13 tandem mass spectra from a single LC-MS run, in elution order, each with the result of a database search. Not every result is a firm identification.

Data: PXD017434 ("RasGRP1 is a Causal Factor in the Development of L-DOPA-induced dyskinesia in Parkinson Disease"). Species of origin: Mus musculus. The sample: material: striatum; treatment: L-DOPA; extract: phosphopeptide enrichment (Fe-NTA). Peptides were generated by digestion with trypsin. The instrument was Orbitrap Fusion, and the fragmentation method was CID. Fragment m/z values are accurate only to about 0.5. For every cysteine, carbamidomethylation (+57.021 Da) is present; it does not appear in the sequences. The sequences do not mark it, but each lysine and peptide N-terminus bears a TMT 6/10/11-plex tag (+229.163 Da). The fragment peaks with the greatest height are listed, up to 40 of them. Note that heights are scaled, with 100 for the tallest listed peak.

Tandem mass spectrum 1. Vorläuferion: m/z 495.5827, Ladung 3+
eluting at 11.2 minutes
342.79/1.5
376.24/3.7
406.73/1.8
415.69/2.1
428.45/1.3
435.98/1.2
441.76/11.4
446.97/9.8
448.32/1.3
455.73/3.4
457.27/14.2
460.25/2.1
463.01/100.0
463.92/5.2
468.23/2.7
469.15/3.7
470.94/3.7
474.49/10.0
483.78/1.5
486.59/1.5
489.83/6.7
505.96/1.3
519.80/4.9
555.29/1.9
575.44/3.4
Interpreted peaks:
| m/z | ion |
|---|---|
| 376.24 | y1 |
| 455.73 | b5++ |
| 460.25 | y6-H3PO4++ |
| 463.01 | parent-H3PO4+++ |
| 468.23 | b2 |
| 470.94 | b6-H3PO4++ |
| 519.80 | b6++ |
| 575.44 | y3 |
Candidates: {"THS[Phospho]M[Oxidation]QQAK": 0.90, "T[Phospho]HSM[Oxidation]QQAK": 0.05}
Formula: C53[13C]8H104N15[15N]2O21PS
Explained intensity: 62%
Residues the ladder does not order: T1-H2, S3-Q5

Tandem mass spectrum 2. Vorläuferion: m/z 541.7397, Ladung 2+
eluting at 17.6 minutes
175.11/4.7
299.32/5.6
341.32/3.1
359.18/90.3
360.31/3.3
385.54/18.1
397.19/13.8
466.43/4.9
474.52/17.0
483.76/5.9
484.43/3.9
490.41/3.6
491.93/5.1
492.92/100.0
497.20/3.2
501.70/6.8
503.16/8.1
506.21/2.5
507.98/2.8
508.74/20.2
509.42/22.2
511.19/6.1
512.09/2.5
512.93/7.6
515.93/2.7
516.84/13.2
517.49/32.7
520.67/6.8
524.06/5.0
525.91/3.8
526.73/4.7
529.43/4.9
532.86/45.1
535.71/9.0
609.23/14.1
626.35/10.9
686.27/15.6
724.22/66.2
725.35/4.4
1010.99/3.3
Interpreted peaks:
| m/z | ion |
|---|---|
| 175.11 | y1 |
| 341.32 | y3-H2O |
| 359.18 | y3 |
| 360.31 | y3 isotope |
| 397.19 | b1 |
| 492.92 | parent-H3PO4++ |
| 511.19 | b3-H3PO4 |
| 512.09 | b3-H3PO4 isotope |
| 532.86 | parent-H2O++ |
| 609.23 | b3 |
| 626.35 | b4-H3PO4 |
| 686.27 | y6 |
| 724.22 | b4 |
| 725.35 | b4 isotope |
Candidates: {"S[Phospho]PDDPSR": 0.98}
Formula: C38[13C]4H69N11[15N]O19P
Explained intensity: 63%
Residues the ladder does not order: P2-D3, P5-S6

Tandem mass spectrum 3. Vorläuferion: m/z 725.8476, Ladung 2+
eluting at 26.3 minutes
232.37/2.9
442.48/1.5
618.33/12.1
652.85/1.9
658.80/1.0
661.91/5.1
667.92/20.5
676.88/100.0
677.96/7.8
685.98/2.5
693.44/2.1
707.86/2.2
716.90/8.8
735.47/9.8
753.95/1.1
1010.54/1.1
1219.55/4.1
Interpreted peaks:
| m/z | ion |
|---|---|
| 232.37 | y2 |
| 442.48 | b2 |
| 618.33 | y6 |
| 676.88 | parent-H3PO4++ |
| 716.90 | parent-H2O++ |
| 735.47 | b5-H3PO4 |
| 1010.54 | y10-H3PO4 |
| 1219.55 | b9 |
Candidates: {"IVHSS[Phospho]PSSDGR": 0.80, "IVHS[Phospho]SPSSDGR": 0.10}

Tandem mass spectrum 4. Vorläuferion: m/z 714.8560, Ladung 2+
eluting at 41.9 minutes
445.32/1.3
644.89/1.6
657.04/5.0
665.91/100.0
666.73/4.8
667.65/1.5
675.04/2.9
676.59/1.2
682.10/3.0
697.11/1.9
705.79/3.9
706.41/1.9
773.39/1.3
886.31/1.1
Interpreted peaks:
| m/z | ion |
|---|---|
| 665.91 | parent-H3PO4++ |
| 705.79 | parent-H2O++ |
| 773.39 | b6-H3PO4 |
Candidates: {"TAS[Phospho]TNSIAQAR": 0.35, "TAST[Phospho]NSIAQAR": 0.20, "TASTNS[Phospho]IAQAR": 0.15, "T[Phospho]ASTNSIAQAR": 0.15}

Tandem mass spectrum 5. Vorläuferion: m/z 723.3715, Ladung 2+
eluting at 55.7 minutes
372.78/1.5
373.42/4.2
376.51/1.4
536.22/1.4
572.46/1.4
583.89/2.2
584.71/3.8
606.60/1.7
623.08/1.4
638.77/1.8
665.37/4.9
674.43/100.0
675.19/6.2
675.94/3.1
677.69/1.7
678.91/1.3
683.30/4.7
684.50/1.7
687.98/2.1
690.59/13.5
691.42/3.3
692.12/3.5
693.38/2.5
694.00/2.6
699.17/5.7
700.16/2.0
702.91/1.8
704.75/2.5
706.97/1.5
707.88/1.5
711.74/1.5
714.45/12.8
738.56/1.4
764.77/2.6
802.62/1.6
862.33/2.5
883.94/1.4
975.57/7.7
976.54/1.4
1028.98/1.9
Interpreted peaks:
| m/z | ion |
|---|---|
| 373.42 | y3 |
| 674.43 | parent-H3PO4++ |
| 690.59 | y6-H2O |
| 714.45 | parent-H2O++ |
| 862.33 | y8 |
| 975.57 | b9-H3PO4 |
| 976.54 | b9-H3PO4 isotope |
Candidates: {"ASPVPGPGT[Phospho]PTR": 0.80}

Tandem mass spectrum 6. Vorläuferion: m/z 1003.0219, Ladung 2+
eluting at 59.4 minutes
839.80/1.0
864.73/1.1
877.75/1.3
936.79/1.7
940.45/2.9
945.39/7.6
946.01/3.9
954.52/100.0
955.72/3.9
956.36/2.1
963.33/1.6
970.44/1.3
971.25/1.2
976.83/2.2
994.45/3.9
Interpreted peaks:
| m/z | ion |
|---|---|
| 954.52 | parent-H3PO4++ |
Candidates: {"TLTS[Phospho]GSRESNISSK": 0.15, "TLTSGS[Phospho]RESNISSK": 0.10, "TLT[Phospho]SGSRESNISSK": 0.10, "T[Phospho]LTSGSRESNISSK": 0.05}

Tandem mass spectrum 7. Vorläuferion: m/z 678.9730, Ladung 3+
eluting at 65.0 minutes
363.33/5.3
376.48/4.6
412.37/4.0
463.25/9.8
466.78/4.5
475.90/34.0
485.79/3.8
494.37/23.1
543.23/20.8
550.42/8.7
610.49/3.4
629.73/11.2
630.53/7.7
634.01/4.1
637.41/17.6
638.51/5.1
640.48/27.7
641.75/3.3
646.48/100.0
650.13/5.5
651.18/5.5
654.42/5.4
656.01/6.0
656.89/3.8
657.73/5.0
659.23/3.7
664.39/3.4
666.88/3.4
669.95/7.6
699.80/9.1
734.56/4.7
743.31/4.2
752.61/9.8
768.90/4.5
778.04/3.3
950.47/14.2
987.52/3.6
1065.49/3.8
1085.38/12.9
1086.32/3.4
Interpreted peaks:
| m/z | ion |
|---|---|
| 363.33 | b5-H3PO4++ |
| 376.48 | y1 |
| 412.37 | b5++ |
| 463.25 | y2 |
| 475.90 | y7++ |
| 485.79 | b6++ |
| 494.37 | b7-H3PO4++ |
| 543.23 | b7++ or a3 |
| 550.42 | y3 |
| 610.49 | b4-H3PO4 |
| 637.41 | y4 |
| 638.51 | y4 isotope |
| 646.48 | parent-H3PO4+++ |
| 664.39 | y10++ |
| 699.80 | b10++ |
| 743.31 | b11++ |
| 752.61 | y5 |
| 950.47 | y7 |
| 987.52 | b7-H3PO4 |
| 1065.49 | y8 |
| 1085.38 | b7 |
| 1086.32 | b7 isotope |
Candidates: {"S[Phospho]SSHDFDPTDSSSK": 0.40, "SS[Phospho]SHDFDPTDSSSK": 0.30, "SSS[Phospho]HDFDPTDSSSK": 0.25}

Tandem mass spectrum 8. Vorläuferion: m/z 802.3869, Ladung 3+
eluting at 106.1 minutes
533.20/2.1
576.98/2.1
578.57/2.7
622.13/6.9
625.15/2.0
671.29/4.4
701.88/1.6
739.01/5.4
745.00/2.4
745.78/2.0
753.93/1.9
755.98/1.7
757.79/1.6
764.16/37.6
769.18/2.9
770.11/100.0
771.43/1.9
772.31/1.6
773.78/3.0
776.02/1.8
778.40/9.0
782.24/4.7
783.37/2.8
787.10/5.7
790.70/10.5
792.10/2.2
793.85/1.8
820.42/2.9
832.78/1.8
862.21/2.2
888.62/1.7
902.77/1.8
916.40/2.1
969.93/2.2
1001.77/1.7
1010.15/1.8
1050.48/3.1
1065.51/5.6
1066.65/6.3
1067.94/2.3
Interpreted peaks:
| m/z | ion |
|---|---|
| 576.98 | y10++ |
| 578.57 | b9-H3PO4++ |
| 622.13 | b10-H3PO4++ |
| 770.11 | parent-H3PO4+++ |
| 820.42 | b14-H3PO4++ |
| 916.40 | b6 |
| 1065.51 | y9 |
Candidates: {"S[Phospho]FSLGDLSHSPQTAQHVER": 0.30, "SFS[Phospho]LGDLSHSPQTAQHVER": 0.25, "SFSLGDLSHS[Phospho]PQTAQHVER": 0.20, "SFSLGDLS[Phospho]HSPQTAQHVER": 0.15}

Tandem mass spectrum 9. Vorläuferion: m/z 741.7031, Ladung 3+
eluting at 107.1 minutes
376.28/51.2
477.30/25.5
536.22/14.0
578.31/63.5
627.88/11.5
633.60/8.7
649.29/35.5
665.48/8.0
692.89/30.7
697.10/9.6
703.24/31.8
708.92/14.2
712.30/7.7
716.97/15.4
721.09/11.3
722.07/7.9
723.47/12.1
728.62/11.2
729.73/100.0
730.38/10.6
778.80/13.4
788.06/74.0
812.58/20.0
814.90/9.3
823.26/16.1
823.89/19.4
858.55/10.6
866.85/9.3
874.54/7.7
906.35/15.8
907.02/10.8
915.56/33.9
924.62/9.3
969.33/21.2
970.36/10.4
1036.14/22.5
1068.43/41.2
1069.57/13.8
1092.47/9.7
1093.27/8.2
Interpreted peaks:
| m/z | ion |
|---|---|
| 376.28 | y1 |
| 477.30 | y2 |
| 578.31 | y3 |
| 627.88 | y10++ |
| 649.29 | y4 |
| 778.80 | b13-H2O++ |
| 788.06 | b13++ |
| 823.26 | b14++ or b6-NH3 |
| 915.56 | b16-H2O++ |
| 924.62 | b16++ |
| 969.33 | b7 |
| 970.36 | b7 isotope |
| 1068.43 | b8 |
| 1069.57 | b8 isotope |
Candidates: {"DSVS[Phospho]AAEVGTGQYATTK": 0.50, "DS[Phospho]VSAAEVGTGQYATTK": 0.40}

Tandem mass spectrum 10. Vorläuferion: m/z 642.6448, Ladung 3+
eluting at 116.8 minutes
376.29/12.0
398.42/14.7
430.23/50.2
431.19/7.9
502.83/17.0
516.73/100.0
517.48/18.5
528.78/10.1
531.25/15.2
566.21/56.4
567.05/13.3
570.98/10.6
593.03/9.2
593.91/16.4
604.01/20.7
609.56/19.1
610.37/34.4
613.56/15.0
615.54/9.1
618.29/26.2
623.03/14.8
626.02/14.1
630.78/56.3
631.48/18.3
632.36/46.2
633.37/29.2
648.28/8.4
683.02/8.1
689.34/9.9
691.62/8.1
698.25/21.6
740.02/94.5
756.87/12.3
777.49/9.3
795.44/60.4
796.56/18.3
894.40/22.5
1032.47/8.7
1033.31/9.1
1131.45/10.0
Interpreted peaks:
| m/z | ion |
|---|---|
| 398.42 | y7++ |
| 430.23 | y4 |
| 431.19 | y4 isotope |
| 516.73 | b7++ |
| 517.48 | b8-H3PO4++ |
| 531.25 | y5 |
| 566.21 | b8++ |
| 610.37 | parent-H3PO4+++ |
| 632.36 | y6 |
| 648.28 | y12++ or b9++ |
| 689.34 | b10-H2O++ |
| 698.25 | b10++ |
| 740.02 | b11-H2O++ |
| 795.44 | y7 |
| 796.56 | y7 isotope |
| 894.40 | y8 |
| 1032.47 | b7 |
| 1131.45 | b8 |
Candidates: {"SS[Phospho]FSTNVVYTTPGTR": 0.30, "SSFS[Phospho]TNVVYTTPGTR": 0.30, "S[Phospho]SFSTNVVYTTPGTR": 0.20, "SSFST[Phospho]NVVYTTPGTR": 0.20}

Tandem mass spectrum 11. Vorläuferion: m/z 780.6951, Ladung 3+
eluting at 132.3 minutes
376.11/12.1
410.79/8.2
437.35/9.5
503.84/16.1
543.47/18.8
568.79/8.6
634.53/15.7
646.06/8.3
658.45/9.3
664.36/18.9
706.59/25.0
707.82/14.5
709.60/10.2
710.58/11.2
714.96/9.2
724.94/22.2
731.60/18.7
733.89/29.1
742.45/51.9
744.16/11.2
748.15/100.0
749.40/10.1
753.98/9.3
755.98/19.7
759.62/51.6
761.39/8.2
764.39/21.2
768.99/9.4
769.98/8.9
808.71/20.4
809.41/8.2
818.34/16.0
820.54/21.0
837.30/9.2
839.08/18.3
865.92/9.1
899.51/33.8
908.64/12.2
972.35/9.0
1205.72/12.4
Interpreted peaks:
| m/z | ion |
|---|---|
| 410.79 | y4++ |
| 503.84 | y6++ |
| 543.47 | y2 |
| 664.36 | b4 |
| 706.59 | y3 |
| 733.89 | y10++ |
| 748.15 | parent-H3PO4+++ |
| 759.62 | b5-H2O |
| 818.34 | b13++ |
| 820.54 | y4 |
| 839.08 | y12++ |
| 899.51 | b14++ |
| 908.64 | y6-H3PO4 |
| 1205.72 | b9 |
Candidates: {"FAESLPSDEEGENYS[Phospho]K": 0.95}
Formula: C93[13C]8H153N20[15N]2O39P
Explained intensity: 52%
Residues the ladder does not order: F1-S4, L5-P6, S7-E9, G11-E12, S15-K16

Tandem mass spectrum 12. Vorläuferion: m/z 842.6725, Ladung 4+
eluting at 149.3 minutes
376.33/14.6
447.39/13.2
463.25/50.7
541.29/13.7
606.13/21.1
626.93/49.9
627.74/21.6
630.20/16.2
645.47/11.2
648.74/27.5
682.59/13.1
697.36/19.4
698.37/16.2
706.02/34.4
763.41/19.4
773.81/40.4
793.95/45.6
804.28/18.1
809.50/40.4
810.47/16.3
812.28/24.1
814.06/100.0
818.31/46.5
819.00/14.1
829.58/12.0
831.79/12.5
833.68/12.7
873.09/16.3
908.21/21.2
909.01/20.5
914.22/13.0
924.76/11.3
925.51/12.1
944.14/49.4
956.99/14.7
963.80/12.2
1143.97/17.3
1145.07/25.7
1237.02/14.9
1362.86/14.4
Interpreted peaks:
| m/z | ion |
|---|---|
| 376.33 | y1 |
| 447.39 | b6++ |
| 463.25 | y2 |
| 541.29 | y8-H3PO4++ |
| 626.93 | b9++ |
| 697.36 | y4 |
| 763.41 | y14-H3PO4++ |
| 773.81 | b12++ |
| 812.28 | y5 or y14++ |
| 818.31 | parent-H3PO4++++ |
| 873.09 | b15++ |
| 914.22 | y25+++ |
| 925.51 | y6 |
| 944.14 | b17++ |
Candidates: {"TSLPQHVMEPPVGAAAAGTSGSS[Phospho]LDSFSK": 0.35, "TSLPQHVMEPPVGAAAAGTSGS[Phospho]SLDSFSK": 0.25, "TSLPQHVMEPPVGAAAAGTS[Phospho]GSSLDSFSK": 0.25, "TSLPQHVMEPPVGAAAAGT[Phospho]SGSSLDSFSK": 0.10}

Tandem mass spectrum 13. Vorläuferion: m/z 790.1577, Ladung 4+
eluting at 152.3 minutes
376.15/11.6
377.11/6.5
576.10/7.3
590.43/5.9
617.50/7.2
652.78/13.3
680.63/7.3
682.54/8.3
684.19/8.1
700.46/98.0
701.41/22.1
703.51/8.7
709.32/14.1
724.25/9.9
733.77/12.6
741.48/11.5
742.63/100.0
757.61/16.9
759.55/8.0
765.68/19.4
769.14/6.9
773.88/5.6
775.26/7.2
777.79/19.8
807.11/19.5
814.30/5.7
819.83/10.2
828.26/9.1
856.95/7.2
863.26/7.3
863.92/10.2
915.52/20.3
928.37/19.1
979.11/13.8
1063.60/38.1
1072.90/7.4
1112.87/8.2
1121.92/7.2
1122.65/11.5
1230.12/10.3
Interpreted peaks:
| m/z | ion |
|---|---|
| 376.15 | y1 |
| 684.19 | b8-H3PO4++ |
| 700.46 | y4 |
| 701.41 | y4 isotope |
| 733.77 | b8++ |
| 765.68 | parent-H3PO4++++ |
| 773.88 | y12++ |
| 807.11 | b9++ |
| 814.30 | b10-H3PO4++ |
| 828.26 | y5 |
| 863.92 | b10++ |
| 915.52 | y6 |
| 1063.60 | b14-H2O++ |
| 1121.92 | b15++ |
Candidates: {"KYSSCS[Phospho]TIFLDDSTVSQPNLK": 0.35, "KYSS[Phospho]CSTIFLDDSTVSQPNLK": 0.20, "KYS[Phospho]SCSTIFLDDSTVSQPNLK": 0.20, "KYSSCST[Phospho]IFLDDSTVSQPNLK": 0.15}